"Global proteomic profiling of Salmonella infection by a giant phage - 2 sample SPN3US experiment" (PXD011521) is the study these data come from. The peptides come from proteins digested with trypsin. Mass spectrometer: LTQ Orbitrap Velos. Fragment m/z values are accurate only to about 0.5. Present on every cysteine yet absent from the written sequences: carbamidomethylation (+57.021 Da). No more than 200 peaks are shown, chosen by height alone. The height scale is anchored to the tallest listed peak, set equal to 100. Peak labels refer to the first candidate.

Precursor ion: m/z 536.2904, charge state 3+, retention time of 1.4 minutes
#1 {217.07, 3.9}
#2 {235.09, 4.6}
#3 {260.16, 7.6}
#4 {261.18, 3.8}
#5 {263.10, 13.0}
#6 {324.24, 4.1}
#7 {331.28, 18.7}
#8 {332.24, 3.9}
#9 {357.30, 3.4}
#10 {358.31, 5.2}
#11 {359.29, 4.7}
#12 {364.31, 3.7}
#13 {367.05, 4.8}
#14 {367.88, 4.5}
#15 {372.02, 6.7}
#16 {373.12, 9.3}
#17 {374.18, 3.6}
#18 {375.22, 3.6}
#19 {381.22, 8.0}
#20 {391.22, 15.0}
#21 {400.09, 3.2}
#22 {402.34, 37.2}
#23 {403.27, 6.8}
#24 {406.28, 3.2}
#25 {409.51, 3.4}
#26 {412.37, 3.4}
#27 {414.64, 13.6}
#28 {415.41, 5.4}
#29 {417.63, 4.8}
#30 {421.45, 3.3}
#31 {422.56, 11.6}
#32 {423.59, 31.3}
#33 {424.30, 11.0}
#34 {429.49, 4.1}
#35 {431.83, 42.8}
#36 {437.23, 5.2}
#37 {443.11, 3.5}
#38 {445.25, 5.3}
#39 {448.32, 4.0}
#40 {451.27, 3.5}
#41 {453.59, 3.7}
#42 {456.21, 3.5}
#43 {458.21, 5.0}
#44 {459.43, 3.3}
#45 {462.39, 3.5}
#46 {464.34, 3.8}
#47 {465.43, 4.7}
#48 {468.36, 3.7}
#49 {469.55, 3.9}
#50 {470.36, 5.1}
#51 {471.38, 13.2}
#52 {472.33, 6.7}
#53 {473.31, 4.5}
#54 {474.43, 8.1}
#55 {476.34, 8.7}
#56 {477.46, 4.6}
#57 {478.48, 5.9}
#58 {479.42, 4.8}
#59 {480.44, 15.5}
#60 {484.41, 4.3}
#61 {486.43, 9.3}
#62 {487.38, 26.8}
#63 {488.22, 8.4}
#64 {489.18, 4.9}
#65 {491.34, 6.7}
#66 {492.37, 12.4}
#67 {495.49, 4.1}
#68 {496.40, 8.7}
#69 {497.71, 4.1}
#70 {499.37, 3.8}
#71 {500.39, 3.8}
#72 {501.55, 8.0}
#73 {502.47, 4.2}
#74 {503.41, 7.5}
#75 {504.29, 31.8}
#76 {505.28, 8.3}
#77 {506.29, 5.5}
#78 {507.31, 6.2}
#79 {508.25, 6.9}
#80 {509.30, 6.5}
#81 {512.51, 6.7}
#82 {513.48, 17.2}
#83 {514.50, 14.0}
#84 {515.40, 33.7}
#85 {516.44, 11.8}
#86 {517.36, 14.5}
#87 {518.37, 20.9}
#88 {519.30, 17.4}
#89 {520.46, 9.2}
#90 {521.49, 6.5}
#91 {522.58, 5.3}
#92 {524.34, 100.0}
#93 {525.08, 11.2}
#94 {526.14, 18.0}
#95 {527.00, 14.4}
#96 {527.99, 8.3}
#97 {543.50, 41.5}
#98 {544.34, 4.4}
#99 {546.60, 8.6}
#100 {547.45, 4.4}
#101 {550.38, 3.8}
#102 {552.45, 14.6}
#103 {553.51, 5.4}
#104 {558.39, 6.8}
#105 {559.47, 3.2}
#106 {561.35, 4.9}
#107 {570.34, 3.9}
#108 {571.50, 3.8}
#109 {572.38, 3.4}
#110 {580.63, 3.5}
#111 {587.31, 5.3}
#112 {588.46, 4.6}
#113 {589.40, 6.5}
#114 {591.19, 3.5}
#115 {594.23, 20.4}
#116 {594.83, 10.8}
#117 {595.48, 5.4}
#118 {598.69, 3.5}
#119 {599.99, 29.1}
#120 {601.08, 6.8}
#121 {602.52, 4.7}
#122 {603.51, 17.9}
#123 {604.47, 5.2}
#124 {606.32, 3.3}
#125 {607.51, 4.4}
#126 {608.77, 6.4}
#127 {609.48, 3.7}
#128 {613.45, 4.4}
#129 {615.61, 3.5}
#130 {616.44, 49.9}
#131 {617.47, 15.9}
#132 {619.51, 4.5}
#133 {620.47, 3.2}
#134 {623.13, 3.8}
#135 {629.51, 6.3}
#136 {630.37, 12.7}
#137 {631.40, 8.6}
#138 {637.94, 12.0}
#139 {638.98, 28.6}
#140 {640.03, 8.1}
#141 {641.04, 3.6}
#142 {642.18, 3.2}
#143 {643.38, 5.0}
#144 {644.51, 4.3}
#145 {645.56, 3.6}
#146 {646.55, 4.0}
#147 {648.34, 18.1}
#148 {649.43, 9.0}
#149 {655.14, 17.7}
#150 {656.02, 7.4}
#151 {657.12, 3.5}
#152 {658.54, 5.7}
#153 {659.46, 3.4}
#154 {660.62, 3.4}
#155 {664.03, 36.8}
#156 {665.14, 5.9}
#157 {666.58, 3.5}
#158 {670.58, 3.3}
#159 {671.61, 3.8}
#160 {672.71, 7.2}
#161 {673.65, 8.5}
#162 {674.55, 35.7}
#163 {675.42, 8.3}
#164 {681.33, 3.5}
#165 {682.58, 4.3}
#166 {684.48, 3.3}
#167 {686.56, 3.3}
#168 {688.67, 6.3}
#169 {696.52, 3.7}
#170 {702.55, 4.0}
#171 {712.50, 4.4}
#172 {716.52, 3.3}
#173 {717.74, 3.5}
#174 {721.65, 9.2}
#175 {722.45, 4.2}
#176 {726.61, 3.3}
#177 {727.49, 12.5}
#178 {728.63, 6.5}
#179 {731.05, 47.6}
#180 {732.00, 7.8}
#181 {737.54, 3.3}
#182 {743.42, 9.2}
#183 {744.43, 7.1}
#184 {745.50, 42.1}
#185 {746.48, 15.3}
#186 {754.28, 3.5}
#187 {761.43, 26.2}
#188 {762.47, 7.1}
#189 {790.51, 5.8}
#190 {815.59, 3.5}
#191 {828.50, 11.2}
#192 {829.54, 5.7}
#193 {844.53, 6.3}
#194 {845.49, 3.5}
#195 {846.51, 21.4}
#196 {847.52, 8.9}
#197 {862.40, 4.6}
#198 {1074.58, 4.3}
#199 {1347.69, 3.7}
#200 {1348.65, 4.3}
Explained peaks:
y6 761.43
y6++ 381.22
y8++ 504.29
b5 486.43
b6 543.50
b9 846.51
b9++ 423.59
b11++ 525.08
b14++ 731.05
y6-H2O 743.42
b9-H2O 828.50
b4 or y3 373.12
b6 M+1 544.34
y6 M+1 762.47
b9-H2O M+1 829.54
b9 M+1 847.52
Top candidate: MAGLLGGVFSDWLLK
Probability correct: 98%
Modifications: none | Molecular formula: C76H119N17O19S | Error: -5.9 ppm | Intensity explained: 15% | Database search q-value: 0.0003